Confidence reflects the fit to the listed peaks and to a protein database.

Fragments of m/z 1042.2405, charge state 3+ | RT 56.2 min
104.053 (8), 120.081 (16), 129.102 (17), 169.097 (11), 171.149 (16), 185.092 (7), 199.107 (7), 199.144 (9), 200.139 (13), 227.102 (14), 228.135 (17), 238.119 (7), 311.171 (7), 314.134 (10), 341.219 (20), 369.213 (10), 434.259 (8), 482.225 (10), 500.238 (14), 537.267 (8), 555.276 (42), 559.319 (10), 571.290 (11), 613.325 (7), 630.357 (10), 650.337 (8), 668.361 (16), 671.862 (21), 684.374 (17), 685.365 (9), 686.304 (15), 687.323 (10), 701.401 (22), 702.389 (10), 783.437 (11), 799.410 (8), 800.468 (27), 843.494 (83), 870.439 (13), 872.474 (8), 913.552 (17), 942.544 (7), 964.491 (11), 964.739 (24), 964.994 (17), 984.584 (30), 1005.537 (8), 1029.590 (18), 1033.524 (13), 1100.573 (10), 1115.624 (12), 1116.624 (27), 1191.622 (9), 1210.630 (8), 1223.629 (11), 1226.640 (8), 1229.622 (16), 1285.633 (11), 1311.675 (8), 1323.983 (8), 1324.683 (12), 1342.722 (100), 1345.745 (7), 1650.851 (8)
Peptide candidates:
1. NILFAAAVLAMPSALADIPESSVPAAAVSSIK 0.90
PTMs: none; Calculated mass: 3123.6890 Da; Error: +3.4 ppm; Matched intensity: 64%; Backbone bonds with an ion: 15 of 31; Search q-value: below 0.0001; Organism: Akkermansia muciniphila; Observed mass: 3123.700 Da; Stretches of unproven order: N1-I2, F4-A5, P12-I18, P19-E20, P24-V28, S29-K32
Annotated peaks:
* 434.259 = y4+
* 843.494 = y9+
* 942.544 = y10+
* 1029.590 = y11+
* 1116.624 = y12+
* 1342.722 = y14+
* 671.862 = y14++
* 1005.537 = y21++
* 228.135 = b2+
* 341.219 = b3+
* 559.319 = b5+
* 630.357 = b6+
* 701.401 = b7+
* 800.468 = b8+
* 913.552 = b9+
* 984.584 = b10+
* 1115.624 = b11+
* 129.102 = y1-H2O+
* 613.325 = b6-NH3+
* 684.374 = b7-NH3+
* 783.437 = b8-NH3+
* 200.139 = a2+
* 169.097 = internal-PA
* 185.092 = internal-PS
* 199.107 = internal-PE-CO
* 227.102 = internal-PE
* 311.171 = internal-PAAA
* 314.134 = internal-PES
* 369.213 = internal-PSAL
* 555.276 = internal-PSALAD
* 104.053 = M immonium
* 120.081 = F immonium

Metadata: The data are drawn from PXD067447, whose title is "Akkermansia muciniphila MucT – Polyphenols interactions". Sample species: Akkermansia muciniphila ATCC BAA-835. Conditions of this sample: strain: MucT (ATCC BAA-835); material: cells; medium: basal medium; treatment: vehicle control; time: 21 h. Proteins were cut into peptides with trypsin. Precursors were fragmented using HCD; instrument: Orbitrap Exploris 480.